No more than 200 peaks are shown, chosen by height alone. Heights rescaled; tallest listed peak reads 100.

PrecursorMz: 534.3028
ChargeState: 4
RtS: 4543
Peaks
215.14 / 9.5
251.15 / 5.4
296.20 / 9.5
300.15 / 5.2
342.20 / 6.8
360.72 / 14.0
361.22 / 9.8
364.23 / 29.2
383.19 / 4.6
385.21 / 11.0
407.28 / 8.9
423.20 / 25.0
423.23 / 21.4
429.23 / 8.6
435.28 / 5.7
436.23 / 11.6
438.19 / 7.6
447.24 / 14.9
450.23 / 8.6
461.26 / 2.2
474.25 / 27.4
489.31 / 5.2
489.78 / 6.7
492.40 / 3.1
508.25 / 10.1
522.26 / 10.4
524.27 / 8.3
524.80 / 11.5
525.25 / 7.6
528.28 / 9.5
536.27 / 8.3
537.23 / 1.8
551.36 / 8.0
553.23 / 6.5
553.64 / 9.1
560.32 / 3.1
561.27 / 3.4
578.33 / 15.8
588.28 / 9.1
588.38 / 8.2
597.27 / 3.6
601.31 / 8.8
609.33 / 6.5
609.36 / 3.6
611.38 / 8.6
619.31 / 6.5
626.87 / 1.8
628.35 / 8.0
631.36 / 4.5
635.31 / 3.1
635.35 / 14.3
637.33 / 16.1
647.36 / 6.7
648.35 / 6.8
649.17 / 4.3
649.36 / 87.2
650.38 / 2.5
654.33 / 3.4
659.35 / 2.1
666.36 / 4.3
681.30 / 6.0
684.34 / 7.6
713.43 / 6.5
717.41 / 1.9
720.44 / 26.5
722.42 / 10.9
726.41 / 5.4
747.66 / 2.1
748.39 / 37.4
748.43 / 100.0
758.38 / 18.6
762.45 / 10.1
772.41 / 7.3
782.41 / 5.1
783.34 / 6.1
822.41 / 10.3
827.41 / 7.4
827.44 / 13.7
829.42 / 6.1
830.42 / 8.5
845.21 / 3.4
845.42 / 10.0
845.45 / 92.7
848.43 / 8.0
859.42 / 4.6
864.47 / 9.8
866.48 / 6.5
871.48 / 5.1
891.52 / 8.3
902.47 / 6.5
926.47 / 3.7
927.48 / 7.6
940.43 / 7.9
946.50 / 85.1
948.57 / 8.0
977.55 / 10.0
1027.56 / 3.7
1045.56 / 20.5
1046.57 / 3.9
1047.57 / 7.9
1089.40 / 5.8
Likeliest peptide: LIHAVDVIDIVTPTLSHYK
Confidence: 98%
Modifications: none
Theoretical neutral mass: 2133.1834 Da
Bonds covered: 8 of 18
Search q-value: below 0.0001
Stretches of unproven order: L1-H3, A4-D6, I8-I10, T14-S16, H17-K19
Identified fragments: 300.15: int TPT; 364.23: b3; 385.21: int AVDV; 423.20: int HAVD; 423.23: y7++; 429.23: int DIVT; 447.24: y3; 631.36: b6-H2O; 649.36: b6; 720.44: a7; 748.39: y6; 748.43: b7; 827.44: y7-H2O; 845.45: y7; 946.50: y8; 1027.56: y9-H2O; 1045.56: y9; 1046.57: y9 M+1

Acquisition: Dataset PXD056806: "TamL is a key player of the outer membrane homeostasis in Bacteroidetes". The sample was taken from Flavobacterium johnsoniae. The sample: medium: CYE medium. Proteins were cut into peptides with trypsin. MS instrument: timsTOF Pro.